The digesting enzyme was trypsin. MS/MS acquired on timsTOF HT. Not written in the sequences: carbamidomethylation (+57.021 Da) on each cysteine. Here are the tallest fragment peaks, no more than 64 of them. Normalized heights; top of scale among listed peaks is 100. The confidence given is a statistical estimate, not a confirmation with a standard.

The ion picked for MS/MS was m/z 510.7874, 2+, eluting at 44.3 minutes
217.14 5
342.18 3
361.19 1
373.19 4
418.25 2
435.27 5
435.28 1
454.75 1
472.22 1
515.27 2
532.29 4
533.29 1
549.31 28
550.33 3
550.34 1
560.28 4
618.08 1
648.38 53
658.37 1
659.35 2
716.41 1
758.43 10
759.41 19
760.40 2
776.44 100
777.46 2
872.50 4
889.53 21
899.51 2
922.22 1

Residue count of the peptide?
8 residues long.

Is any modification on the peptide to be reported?
No, there is none to report.

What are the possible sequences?
MLQVNFLR [confident, 99%]

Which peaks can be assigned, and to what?
217.14	a2
342.18	internal-QVN
373.19	b3
418.25	y3-NH3
435.27	y3
532.29	y4-NH3
549.31	y4
648.38	y5
759.41	y6-NH3
776.44	y6
872.50	y7-NH3
889.53	y7

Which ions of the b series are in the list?
b3.